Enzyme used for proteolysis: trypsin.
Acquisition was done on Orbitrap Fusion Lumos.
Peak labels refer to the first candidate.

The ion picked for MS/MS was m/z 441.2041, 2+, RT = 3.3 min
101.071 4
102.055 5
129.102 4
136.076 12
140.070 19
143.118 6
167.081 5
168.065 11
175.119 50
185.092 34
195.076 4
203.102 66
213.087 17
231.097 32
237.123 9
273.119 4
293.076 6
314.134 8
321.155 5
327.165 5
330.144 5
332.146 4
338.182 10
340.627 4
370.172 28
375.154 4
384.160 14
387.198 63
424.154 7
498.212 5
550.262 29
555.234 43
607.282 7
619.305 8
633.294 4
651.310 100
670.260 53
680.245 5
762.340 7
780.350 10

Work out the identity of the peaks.
immonium E = 102.055, immonium Y = 136.076, y1 = 175.119, a2 = 203.102, b2-H2O = 213.087, b2 = 231.097, y2-NH3 = 273.119, b3-H2O = 314.134, b3 = 332.146, y3-NH3 = 370.172, y3 = 387.198, y4 = 550.262, y5-H2O = 633.294, y5 = 651.310, y6-H2O = 762.340, y6 = 780.350

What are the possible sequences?
TETYPDR (confidence 99%)

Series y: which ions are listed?
y1, y3, y4, y5 and y6.